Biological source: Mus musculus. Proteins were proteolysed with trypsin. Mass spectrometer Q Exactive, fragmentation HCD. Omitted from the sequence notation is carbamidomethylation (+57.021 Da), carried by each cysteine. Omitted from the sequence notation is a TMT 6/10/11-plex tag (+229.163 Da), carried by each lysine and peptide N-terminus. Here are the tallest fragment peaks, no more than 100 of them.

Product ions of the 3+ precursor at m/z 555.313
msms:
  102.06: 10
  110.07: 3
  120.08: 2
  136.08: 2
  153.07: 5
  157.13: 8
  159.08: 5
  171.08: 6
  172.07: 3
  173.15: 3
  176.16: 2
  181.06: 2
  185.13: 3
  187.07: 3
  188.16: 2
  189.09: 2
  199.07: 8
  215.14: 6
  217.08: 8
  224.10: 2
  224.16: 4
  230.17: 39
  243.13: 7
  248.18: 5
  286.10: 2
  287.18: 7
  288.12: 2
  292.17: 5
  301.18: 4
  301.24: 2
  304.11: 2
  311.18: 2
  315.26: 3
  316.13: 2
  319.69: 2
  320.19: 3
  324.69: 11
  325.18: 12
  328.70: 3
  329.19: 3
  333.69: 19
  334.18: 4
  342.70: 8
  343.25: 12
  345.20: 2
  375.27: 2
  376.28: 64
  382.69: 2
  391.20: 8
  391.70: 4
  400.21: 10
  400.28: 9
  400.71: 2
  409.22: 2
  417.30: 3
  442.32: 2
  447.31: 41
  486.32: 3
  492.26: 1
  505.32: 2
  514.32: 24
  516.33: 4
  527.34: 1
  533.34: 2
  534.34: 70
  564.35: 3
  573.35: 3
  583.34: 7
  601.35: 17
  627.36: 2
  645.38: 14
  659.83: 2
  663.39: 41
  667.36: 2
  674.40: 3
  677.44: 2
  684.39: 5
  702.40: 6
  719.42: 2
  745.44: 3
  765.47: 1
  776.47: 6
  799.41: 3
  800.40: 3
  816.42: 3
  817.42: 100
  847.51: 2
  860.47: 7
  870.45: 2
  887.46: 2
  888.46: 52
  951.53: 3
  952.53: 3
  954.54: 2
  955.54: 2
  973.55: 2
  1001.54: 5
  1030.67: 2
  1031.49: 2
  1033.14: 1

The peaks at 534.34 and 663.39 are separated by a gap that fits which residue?
The separation is 129.05, consistent with glutamate (E) at residue mass 129.04.

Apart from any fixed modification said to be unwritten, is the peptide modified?
Negative.

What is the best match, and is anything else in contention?
LGNSTDALESAK - high

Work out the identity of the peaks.
102.06,imm E
157.13,internal AL-CO
159.08,internal SA
171.08,internal ST-H2O
172.07,internal GN
185.13,internal AL
187.07,internal DA
189.09,internal ST
199.07,internal TD-H2O
215.14,internal LE-CO
217.08,internal TD
224.16,y2^2+
230.17,cleaved tag
243.13,internal LE
286.10,internal STD-H2O
288.12,internal TDA
304.11,internal STD
315.26,a1
343.25,b1
376.28,y1
400.28,b2
447.31,y2
486.32,a3
514.32,b3
516.33,y3-H2O
534.34,y3
573.35,a4
583.34,b4-H2O
601.35,b4
645.38,y4-H2O
663.39,y4
674.40,a5
684.39,b5-H2O
702.40,b5
776.47,y5
799.41,b6-H2O
800.40,b6-NH3
817.42,b6
847.51,y6
860.47,a7
870.45,b7-H2O
888.46,b7
973.55,a8
1001.54,b8

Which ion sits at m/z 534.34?
m/z 534.34 is assigned as y3, that is, the last 3 residues (SAK), charge 1+.